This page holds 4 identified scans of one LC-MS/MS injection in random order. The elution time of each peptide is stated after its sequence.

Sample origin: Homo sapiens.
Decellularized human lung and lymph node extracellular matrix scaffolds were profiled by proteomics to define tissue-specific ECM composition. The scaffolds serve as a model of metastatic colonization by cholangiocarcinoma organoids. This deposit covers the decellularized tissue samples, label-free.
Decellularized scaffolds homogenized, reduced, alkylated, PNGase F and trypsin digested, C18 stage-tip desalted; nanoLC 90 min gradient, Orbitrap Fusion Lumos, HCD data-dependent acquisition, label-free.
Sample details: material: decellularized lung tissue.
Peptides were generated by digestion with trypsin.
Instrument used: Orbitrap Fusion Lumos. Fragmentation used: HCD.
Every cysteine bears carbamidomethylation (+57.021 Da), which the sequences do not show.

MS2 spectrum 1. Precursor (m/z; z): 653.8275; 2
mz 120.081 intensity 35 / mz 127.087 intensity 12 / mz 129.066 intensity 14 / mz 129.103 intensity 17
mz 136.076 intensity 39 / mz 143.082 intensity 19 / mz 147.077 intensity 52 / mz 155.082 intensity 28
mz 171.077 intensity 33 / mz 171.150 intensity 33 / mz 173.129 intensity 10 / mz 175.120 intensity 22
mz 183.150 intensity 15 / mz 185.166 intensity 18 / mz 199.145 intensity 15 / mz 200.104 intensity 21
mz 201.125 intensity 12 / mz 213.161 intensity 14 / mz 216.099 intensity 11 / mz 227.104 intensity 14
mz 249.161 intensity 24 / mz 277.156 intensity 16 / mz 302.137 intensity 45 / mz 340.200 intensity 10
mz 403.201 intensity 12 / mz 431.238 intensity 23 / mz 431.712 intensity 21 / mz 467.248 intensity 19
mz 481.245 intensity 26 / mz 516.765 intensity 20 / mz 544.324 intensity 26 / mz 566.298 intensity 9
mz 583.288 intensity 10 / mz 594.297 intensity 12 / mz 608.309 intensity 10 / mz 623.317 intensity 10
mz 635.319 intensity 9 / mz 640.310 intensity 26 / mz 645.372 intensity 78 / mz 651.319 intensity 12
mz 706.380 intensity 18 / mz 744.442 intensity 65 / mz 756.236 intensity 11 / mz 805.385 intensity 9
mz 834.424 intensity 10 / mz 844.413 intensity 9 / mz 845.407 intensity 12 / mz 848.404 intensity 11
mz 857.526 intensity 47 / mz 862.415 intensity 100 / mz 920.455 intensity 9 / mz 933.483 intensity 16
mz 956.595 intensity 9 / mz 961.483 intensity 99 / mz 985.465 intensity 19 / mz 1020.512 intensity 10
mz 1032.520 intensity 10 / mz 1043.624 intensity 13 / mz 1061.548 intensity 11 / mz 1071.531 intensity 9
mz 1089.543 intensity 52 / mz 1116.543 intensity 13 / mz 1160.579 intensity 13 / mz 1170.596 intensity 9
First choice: LPYGYGPGGVAGAAG (prob. 98%)
What each peak is:
ion	m/z
y2	147.08
b5	594.30
b6	651.32
b8	805.39
b9	862.42
b10	961.48
b11	1032.52
b12	1089.54
b13	1160.58
y2-H2O	129.07
y3-H2O	200.10
b12-H2O	1071.53
a2	183.15
a5	566.30
a9	834.42
a10	933.48
a12	1061.55
imm(Y)	136.08
Elution time: 72.0 minutes

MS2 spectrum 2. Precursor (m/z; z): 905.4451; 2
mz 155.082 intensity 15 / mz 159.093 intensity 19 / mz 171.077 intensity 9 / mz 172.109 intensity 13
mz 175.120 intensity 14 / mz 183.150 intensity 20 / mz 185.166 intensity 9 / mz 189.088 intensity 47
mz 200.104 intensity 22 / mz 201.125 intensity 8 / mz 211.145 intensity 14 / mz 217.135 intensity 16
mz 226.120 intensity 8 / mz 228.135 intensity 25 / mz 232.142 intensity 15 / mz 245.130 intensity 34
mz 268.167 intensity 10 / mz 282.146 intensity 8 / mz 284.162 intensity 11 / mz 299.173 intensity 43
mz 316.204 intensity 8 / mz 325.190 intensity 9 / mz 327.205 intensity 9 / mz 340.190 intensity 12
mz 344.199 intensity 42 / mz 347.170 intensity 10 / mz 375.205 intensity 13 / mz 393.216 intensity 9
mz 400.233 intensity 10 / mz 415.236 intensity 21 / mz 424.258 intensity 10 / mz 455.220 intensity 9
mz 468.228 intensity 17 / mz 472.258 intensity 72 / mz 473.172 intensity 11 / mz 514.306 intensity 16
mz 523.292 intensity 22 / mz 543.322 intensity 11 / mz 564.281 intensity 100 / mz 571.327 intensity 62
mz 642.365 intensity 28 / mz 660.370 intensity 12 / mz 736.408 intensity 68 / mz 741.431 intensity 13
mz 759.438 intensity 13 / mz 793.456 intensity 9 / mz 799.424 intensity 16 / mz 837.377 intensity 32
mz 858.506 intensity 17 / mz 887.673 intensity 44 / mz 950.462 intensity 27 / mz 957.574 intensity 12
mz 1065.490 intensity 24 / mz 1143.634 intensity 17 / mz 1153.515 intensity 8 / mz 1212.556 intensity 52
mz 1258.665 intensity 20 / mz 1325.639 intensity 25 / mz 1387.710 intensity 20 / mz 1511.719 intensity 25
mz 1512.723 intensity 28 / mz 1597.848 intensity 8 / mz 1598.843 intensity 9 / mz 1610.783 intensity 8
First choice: QAVWLFN[+0.9840]ISADPYER (prob. 99%)
What each peak is:
ion	m/z
y1	175.12
y4	564.28
y7	837.38
y8	950.46
y9	1065.49
y10	1212.56
y11	1325.64
y12	1511.72
y13	1610.78
b2	200.10
b3	299.17
b3-NH3	282.15
b4-NH3	468.23
a2	172.11
imm(W)	159.09
y12 isotope	1512.72
Elution time: 108.6 minutes

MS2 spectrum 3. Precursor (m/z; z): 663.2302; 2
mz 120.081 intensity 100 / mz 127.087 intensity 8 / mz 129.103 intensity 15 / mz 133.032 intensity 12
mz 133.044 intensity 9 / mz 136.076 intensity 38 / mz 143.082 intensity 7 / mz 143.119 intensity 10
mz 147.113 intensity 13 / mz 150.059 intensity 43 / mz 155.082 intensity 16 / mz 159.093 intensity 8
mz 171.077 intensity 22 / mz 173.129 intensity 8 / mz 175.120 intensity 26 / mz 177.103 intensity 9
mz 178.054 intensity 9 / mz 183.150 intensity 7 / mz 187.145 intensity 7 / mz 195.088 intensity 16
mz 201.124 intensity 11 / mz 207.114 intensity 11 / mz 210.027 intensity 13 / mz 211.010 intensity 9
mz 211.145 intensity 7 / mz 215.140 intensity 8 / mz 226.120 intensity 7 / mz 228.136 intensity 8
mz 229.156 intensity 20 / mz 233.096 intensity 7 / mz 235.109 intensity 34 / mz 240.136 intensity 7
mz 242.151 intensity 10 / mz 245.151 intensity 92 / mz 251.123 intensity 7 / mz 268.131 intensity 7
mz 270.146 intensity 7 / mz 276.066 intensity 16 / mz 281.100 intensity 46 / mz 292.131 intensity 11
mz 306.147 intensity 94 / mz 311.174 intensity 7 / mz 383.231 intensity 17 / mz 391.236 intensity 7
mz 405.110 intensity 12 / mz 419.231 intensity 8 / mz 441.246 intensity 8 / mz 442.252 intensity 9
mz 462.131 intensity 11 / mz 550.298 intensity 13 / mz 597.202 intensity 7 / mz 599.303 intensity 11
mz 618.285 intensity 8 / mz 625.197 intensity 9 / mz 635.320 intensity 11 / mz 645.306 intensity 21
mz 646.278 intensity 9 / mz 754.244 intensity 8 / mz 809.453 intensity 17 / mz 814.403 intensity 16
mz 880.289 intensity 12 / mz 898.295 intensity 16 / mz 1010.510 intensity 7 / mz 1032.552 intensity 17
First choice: CDEGYESGFMM (prob. 99%)
What each peak is:
ion	m/z
y1	150.06
y2	281.10
b2	276.07
b3	405.11
b4	462.13
b5	625.20
b6	754.24
b8	898.30
b8-H2O	880.29
a1	133.04
a5	597.20
internal SGF	292.13
imm(F)	120.08
imm(Y)	136.08
Elution time: 87.5 minutes

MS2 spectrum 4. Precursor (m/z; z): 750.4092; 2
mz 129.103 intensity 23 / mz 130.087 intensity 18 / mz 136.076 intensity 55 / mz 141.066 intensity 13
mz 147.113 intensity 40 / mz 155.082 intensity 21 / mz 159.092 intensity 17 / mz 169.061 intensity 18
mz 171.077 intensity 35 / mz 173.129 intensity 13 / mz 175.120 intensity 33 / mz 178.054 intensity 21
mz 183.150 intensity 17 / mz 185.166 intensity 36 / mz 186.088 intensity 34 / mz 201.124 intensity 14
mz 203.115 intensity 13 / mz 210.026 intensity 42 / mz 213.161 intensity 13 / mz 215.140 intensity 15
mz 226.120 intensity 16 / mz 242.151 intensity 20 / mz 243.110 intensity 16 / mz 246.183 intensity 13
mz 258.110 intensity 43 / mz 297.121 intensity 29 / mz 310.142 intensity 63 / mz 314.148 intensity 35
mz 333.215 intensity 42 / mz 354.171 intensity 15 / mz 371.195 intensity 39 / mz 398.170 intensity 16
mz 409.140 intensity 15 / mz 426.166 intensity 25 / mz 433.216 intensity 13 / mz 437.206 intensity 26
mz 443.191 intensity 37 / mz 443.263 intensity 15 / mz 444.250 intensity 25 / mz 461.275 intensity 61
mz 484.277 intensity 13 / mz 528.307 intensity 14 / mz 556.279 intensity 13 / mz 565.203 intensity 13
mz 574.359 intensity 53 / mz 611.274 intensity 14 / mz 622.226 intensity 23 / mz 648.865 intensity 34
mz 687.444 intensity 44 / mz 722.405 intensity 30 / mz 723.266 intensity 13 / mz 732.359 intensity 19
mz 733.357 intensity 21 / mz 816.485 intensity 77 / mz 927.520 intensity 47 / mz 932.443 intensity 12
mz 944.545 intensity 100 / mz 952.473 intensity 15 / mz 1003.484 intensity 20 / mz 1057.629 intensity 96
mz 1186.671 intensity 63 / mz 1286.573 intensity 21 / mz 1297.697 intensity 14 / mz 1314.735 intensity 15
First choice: ANQELQELIQSVK (prob. 99%)
What each peak is:
ion	m/z
y1	147.11
y2	246.18
y3	333.22
y4	461.28
y5	574.36
y6	687.44
y7	816.49
y8	944.55
y9	1057.63
y10	1186.67
y11	1314.74
b2	186.09
b3	314.15
b4	443.19
b5	556.28
y1-H2O	129.10
y1-NH3	130.09
y4-H2O	443.26
y4-NH3	444.25
y8-NH3	927.52
y11-NH3	1297.70
y11-H2O^2+	648.87
b2-NH3	169.06
b3-NH3	297.12
b4-NH3	426.17
internal LQ	242.15
internal NQ	243.11
internal QE	258.11
internal QEL	371.20
internal LQEL	484.28
Elution time: 86.8 minutes